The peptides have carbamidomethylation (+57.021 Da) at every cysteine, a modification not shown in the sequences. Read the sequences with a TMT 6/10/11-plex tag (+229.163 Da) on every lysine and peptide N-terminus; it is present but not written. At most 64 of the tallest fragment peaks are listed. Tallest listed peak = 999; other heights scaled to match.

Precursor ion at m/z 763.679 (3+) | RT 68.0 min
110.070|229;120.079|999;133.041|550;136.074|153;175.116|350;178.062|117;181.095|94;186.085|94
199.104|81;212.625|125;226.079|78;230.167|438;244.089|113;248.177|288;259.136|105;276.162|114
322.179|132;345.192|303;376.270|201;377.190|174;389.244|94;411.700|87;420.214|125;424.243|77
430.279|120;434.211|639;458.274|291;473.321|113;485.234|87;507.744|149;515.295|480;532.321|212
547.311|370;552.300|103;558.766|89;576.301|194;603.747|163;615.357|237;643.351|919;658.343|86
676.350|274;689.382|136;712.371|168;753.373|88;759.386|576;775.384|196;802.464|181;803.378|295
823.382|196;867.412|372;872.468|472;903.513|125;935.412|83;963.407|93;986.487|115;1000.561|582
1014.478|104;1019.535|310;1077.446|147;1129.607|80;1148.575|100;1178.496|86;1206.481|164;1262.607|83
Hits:
1. DIGQCCNEFIM(ox)EGTLTR (confident)
Formula: C91[13C]4H154N25[15N]O33S3; Theoretical neutral mass: 2288.0438 Da; Explained intensity: 59%; Cleavages seen: 14 of 16; Protein: Son of sevenless homolog 1 (Sos1, Q62245); Neutral mass: 2288.015 Da; Stretches of unproven order: F9-I10, G13-T14
Assigned peaks: y1 (175.116) | y2 (276.162) | y3 (389.244) | y5 (547.311) | y6 (676.350) | y7 (823.382) | b1 (345.192) | b2 (458.274) | b3 (515.295) | b4 (643.351) | b5 (803.378) | b6 (963.407) | b7 (1077.446) | b8 (1206.481) | y2-NH3 (259.136) | y6-H2O (658.343) | y7-CH4SO (759.386) | y8-CH4SO (872.468) | y9-CH4SO (1019.535) | y10-CH4SO (1148.575) | a2 (430.279) | a4 (615.357) | a5 (775.384) | a6 (935.412) | a8 (1178.496) | F immonium (120.079) | C(cam) immonium (133.041) | tag ion (230.167)

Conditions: Sample species: Mus musculus. Proteolysis: trypsin. Data were collected with HCD fragmentation on Orbitrap Exploris 240.